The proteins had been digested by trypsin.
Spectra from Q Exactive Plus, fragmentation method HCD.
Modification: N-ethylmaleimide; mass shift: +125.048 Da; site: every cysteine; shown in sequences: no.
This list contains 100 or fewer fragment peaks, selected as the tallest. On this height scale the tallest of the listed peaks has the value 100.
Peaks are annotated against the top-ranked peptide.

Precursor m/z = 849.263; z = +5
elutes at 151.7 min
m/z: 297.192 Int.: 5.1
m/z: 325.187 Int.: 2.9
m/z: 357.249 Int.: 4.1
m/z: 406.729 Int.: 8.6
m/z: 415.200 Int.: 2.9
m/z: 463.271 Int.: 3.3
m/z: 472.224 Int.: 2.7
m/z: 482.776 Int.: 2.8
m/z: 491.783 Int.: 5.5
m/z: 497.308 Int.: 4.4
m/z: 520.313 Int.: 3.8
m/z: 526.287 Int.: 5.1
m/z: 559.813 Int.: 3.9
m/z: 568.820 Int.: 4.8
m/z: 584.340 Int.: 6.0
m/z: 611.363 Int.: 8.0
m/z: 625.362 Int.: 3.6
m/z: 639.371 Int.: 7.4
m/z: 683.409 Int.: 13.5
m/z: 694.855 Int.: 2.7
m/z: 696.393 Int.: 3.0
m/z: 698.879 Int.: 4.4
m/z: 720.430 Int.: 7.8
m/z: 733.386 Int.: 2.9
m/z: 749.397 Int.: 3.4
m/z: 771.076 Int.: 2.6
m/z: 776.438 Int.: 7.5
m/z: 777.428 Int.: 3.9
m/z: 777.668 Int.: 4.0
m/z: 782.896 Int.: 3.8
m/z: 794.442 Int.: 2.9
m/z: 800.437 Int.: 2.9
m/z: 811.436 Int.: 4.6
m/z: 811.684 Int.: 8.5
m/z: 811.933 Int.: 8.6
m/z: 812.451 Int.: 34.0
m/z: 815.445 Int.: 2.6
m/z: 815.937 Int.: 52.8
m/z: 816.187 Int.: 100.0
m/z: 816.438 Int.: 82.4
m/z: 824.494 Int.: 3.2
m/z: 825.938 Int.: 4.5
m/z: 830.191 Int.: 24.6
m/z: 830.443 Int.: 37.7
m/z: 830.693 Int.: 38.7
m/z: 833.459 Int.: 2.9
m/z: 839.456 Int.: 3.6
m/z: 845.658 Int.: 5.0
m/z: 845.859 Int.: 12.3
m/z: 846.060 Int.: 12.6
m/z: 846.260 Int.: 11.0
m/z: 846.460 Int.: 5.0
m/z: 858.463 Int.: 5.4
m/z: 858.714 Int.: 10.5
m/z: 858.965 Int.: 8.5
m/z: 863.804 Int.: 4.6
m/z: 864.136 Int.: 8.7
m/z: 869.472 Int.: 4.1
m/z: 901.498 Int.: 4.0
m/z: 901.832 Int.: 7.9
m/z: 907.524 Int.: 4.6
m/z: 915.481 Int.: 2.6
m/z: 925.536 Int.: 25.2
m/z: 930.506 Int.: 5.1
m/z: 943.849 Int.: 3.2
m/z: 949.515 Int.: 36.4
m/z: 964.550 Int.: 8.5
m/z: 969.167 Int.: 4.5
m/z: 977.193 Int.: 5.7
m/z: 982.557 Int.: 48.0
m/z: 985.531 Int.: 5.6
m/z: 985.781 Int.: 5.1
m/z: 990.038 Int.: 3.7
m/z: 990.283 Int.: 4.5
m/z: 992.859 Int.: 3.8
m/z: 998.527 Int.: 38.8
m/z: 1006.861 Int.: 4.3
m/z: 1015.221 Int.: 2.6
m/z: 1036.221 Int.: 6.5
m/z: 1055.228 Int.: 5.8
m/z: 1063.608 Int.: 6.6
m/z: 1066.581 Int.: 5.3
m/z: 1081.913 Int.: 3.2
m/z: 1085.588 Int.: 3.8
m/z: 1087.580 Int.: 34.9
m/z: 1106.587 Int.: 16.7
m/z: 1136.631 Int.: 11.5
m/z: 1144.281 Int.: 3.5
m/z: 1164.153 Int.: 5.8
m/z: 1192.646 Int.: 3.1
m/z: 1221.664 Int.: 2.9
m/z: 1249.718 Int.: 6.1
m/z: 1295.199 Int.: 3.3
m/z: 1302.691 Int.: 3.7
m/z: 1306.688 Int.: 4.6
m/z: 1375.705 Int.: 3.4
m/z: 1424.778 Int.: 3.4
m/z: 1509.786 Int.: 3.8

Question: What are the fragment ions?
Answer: int. LGPG (325.19), y3 (357.25), b8^2 (406.73), int. PGIM(+15.99) (415.20), b9^2 (463.27), int. PGIM(+15.99)G (472.22), b10-H2O^2 (482.78), b10^2 (491.78), b5 (497.31), y4 (520.31), int. PLSVE (526.29), b12-H2O^2 (559.81), b12^2 (568.82), b6 (584.34), b13^2 (625.36), int. PLSVEL (639.37), b7 (683.41), b14^2 (698.88), y6 (720.43), y20^3 (776.44), b8-H2O (794.44), b8 (812.45), prec-H2O^5 (845.66), prec-NH3^5 (845.86), prec-NH3^5 isotope (846.06), prec-NH3^5 2nd isotope (846.26), prec-NH3^5 3rd isotope (846.46), y22^3 (863.80), y22^3 isotope (864.14), y23^3 (901.50), y23^3 isotope (901.83), b9-H2O (907.52), b9 (925.54), y24^3 (930.51), y25^3 (949.52), b10-H2O (964.55), b10 (982.56), y26^3 (998.53), y27^3 (1036.22), y28^3 (1055.23), y9 (1063.61), y29^3 (1087.58), y30^3 (1106.59), b12 (1136.63), y31^3 (1144.28), y20^2 (1164.15), y10 (1192.65), y21^2 (1221.66), b13 (1249.72), y22^2 (1295.20), y11 (1306.69)

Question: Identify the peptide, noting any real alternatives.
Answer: TGKPLSVELGPGIM(+15.99)GSIFDGIQRPLKDINELTESIYIPK
Match confidence: firm
Other possibilities: none